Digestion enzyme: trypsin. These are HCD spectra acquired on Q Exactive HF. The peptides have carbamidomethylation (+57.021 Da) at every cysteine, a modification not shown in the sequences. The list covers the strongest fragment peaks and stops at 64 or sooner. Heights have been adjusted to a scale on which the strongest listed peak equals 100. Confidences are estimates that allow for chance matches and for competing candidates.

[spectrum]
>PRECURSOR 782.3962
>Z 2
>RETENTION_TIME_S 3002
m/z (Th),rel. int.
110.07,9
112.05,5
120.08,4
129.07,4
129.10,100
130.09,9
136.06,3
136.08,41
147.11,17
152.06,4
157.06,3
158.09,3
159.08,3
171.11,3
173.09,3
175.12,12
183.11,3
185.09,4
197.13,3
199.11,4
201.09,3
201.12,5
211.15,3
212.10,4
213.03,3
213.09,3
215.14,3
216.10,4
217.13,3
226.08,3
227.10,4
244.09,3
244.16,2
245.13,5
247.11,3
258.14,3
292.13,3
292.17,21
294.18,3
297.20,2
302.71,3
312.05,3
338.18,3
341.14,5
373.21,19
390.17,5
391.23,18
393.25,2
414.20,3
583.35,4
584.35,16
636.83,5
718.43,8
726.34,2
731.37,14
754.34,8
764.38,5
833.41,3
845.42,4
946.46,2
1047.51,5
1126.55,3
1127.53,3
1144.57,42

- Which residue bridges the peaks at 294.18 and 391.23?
  Gap of 97.05 observed, consistent with residue mass 97.05 for proline (P).

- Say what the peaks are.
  {"147.11": "y1", "294.18": "y2", "391.23": "y3", "731.37": "y6", "845.42": "y7", "946.46": "y8", "1047.51": "y9", "1144.57": "y10", "636.83": "y11^2", "129.07": "b2", "292.13": "b3", "833.41": "b8", "129.10": "y1-H2O", "130.09": "y1-NH3", "414.20": "y7-H2O^2", "1126.55": "y10-H2O", "1127.53": "y10-NH3", "341.14": "int. PNE", "120.08": "immonium F", "136.08": "immonium Y"}

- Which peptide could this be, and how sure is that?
  - GAYKPTTNPNEPFK 99%

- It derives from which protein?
  Eukaryotic translation initiation factor 3 subunit K (eif-3.K, Q9XUP3, Caenorhabditis elegans), residues 122 to 135.

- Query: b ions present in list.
  b2, b3 and b8.

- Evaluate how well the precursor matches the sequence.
  The deviation from the calculated m/z of 782.3937 is +3.2 ppm.

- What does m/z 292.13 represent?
  Ion: b3. m/z: 292.13. Corresponds to the first 3 residues (GAY), charge 1+.